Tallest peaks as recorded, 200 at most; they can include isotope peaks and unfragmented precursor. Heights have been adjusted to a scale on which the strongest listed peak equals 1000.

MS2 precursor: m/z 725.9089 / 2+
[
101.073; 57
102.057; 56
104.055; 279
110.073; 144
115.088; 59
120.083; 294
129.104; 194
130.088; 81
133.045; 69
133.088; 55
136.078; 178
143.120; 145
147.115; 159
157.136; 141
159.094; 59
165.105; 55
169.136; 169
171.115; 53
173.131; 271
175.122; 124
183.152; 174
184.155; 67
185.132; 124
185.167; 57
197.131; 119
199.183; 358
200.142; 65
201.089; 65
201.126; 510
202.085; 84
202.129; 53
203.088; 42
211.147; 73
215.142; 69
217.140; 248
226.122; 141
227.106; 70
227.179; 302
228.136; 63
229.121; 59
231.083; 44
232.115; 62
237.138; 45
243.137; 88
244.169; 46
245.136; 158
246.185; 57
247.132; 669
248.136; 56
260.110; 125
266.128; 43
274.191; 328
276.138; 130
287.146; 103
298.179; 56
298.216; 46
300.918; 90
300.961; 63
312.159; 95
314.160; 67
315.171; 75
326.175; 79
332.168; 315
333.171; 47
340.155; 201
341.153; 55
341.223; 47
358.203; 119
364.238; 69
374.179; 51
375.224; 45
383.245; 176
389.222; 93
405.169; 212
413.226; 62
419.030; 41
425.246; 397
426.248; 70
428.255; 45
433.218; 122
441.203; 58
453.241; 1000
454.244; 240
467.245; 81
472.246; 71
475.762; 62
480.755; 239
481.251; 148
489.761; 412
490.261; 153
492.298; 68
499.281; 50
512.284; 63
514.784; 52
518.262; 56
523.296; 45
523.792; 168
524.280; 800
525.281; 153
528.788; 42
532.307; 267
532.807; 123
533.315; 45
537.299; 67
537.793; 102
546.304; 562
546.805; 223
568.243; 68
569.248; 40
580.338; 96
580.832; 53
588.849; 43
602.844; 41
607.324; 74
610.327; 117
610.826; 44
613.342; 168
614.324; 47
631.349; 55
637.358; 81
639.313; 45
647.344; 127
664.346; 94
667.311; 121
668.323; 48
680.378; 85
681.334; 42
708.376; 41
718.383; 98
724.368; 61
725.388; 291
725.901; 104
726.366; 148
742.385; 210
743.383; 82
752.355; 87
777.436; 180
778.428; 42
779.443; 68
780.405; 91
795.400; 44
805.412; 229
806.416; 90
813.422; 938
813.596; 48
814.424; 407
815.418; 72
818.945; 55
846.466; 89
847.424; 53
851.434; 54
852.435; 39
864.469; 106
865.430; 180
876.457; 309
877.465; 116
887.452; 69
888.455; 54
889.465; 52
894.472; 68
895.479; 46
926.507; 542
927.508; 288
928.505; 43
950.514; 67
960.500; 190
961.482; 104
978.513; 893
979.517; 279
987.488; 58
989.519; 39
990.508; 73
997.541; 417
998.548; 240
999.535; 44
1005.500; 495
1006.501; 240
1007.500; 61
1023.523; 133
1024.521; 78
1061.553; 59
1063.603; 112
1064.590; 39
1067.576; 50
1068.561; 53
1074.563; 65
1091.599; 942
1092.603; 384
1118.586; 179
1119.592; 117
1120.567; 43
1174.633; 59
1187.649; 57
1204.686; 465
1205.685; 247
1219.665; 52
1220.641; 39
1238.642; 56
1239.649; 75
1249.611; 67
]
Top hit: LIHQDGLSNLLID (almost certain)
Elemental formula: C64H107N17O21 | Calculated monoisotopic mass: 1449.7827 Da | Intensity explained: 28% | Bonds covered: 10 of 12 | Protein's organism: Brochothrix thermosphacta | Cleavage: one end was not made by the enzyme | Order not fixed by the main ion series: I12-D13
Marked peaks: 101.073 = immonium Q | 110.073 = immonium H | 199.183 = a2 | 227.179 = b2 | 229.121 = y2-H2O | 247.132 = y2 | 248.136 = y2 iso1 | 315.171 = internal-LSN | 341.223 = internal-NLL | 364.238 = b3 | 389.222 = b7 2+ | 428.255 = internal-LSNL | 480.755 = b9-H2O 2+ | 489.761 = b9 2+ | 490.261 = b9 2+ iso1 | 492.298 = b4 | 537.299 = b10-H2O 2+ | 537.793 = b10-NH3 2+ | 546.304 = b10 2+ | 546.805 = b10 2+ iso1 | 602.844 = b11 2+ | 607.324 = b5 | 664.346 = b6 | 777.436 = b7 | 846.466 = b8-H2O | 864.469 = b8 | 950.514 = a9 | 960.500 = b9-H2O | 961.482 = b9-NH3 | 978.513 = b9 | 979.517 = b9 iso1 | 1063.603 = a10 | 1074.563 = b10-NH3 | 1091.599 = b10 | 1092.603 = b10 iso1 | 1187.649 = b11-NH3 | 1204.686 = b11 | 1205.685 = b11 iso1

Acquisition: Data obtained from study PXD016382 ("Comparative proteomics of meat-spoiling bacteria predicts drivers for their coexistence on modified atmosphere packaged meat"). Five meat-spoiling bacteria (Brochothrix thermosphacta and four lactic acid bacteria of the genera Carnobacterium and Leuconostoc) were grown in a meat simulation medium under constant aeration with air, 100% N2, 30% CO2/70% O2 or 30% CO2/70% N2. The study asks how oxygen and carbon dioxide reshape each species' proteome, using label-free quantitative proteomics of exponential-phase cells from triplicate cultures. Recorded for this sample: material: bacterial cells; medium: meat simulation medium; time: exponential growth phase. Digestion was done with trypsin. The peptide ions were fragmented by HCD; the mass spectrometer was Q Exactive HF-X.